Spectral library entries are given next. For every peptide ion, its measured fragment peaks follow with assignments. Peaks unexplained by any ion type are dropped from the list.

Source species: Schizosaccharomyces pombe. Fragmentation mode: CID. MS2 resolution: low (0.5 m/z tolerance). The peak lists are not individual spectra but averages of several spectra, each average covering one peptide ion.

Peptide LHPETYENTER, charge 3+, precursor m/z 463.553
136.00 41 imm. Y
251.20 400 b2
289.60 33 b5²⁺
304.30 112 y2
324.70 73 y5²⁺
348.10 74 b3
362.20 165 b6-H2O²⁺
371.30 286 b6²⁺
405.20 176 y3
426.80 118 b7-H2O²⁺
435.60 999 b7²⁺
492.80 144 b8²⁺
501.20 316 y4-H2O
502.30 137 y4-H2O M+1
519.20 552 y4
520.30 60 y4 M+1
543.30 150 b9²⁺
560.90 647 y9-H2O²⁺
570.00 99 y9²⁺
578.30 223 b5
607.80 21 b10²⁺
648.30 250 y5
649.40 25 y5 M+1
741.20 305 b6
870.30 130 b7
871.30 26 b7 M+1
Reliability: secure